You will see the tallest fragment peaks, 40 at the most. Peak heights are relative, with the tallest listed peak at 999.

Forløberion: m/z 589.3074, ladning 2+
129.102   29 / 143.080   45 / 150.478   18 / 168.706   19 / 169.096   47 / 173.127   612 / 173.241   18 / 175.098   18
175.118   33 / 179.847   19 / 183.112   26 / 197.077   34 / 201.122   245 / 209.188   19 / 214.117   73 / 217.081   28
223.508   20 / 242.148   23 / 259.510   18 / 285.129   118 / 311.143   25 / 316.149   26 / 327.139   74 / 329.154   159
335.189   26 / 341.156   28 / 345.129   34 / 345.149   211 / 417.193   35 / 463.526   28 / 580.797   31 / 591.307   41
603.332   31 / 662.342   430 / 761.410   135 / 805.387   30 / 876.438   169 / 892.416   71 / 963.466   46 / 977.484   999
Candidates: {"TVTDVAQQTSK": "confident, 99%"}
Chemical formula: C48H84N14O20
Calculated monoisotopic mass: 1176.5986 Da
Error: +1.4 ppm
Explained intensity: 68%
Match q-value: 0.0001
Residues the ladder does not order: T1-V2, T9-K11
Peak labels: 977.484: y9; 173.127: a2; 662.342: y6; 201.122: b2; 876.438: y8; 761.410: y7; 591.307: y5; 417.193: b4; 129.102: y1-H2O; 217.081: int. TD; 183.112: b2-H2O; 316.149: int. VTD; 335.189: y3

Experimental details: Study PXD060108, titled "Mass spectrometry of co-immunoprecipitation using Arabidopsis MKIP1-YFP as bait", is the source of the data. The sample was obtained from Arabidopsis thaliana. Conditions of this sample: strain: Col-0; extract: anti-YFP co-immunoprecipitate. Proteins were proteolysed with trypsin. MS instrument: Q Exactive. Peaks come from MaxQuant's processed lists, in which most multiply charged fragments are given as 1+.